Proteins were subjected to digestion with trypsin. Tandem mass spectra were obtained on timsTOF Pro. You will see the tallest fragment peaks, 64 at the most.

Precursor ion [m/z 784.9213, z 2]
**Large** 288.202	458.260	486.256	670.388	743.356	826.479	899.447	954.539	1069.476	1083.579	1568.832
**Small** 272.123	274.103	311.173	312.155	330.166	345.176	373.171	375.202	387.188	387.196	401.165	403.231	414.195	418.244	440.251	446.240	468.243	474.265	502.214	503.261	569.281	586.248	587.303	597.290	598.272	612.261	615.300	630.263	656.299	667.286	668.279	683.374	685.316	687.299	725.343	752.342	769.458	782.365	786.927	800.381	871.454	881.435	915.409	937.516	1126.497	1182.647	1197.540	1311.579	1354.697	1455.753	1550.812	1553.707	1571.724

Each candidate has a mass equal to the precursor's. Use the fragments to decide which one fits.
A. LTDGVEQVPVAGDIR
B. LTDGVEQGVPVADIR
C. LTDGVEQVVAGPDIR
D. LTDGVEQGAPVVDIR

It's B: LTDGVEQGVPVADIR. Looking at matched b and y ions, we get 13 for A, 18 for B, 13 for C and 15 for D.

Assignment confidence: 99%
Ion assignments: 272.12 [int(DGV)] | 274.10 [int(TDG)] | 288.20 [y2] | 312.16 [b3-H2O] | 330.17 [b3] | 373.17 [int(TDGV)] | 387.19 [b4] | 401.17 [int(DGVE)] | 403.23 [y3] | 414.20 [int(GVEQ)] | 458.26 [a5] | 468.24 [b5-H2O] | 474.27 [y4] | 486.26 [b5] | 587.30 [a6] | 597.29 [b6-H2O] | 615.30 [b6] | 670.39 [y6] | 725.34 [b7-H2O] | 743.36 [b7] | 769.46 [y7] | 782.37 [b8-H2O] | 800.38 [b8] | 826.48 [y8] | 871.45 [a9] | 881.44 [b9-H2O] | 899.45 [b9] | 937.52 [y9-NH3] | 954.54 [y9] | 1083.58 [y10] | 1182.65 [y11] | 1354.70 [y13] | 1455.75 [y14] | 1568.83 [prec]